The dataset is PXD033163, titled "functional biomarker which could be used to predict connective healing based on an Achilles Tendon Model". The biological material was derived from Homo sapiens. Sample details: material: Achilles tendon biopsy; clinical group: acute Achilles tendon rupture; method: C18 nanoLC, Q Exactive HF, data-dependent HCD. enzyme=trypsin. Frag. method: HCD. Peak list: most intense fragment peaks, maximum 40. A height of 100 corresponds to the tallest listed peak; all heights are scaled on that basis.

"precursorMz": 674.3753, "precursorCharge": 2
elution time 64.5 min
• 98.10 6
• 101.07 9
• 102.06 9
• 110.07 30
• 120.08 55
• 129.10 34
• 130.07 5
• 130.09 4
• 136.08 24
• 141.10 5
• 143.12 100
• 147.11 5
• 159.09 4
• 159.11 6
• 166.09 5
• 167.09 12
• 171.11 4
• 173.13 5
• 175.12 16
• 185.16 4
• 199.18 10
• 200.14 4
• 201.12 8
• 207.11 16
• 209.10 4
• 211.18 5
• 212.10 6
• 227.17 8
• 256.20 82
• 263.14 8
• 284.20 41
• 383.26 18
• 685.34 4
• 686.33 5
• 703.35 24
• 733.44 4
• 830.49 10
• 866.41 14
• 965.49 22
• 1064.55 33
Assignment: [Carbamidomethyl]-LLVHQRMHTR - 40%; or something else - 60%
Measured neutral mass: 1346.736 Da
Fragment matches: 175.12 y1, 965.49 y7, 1064.55 y8, 171.11 b1, 284.20 b2, 383.26 b3, 143.12 a1, 256.20 a2, 101.07 imm Q, 110.07 imm H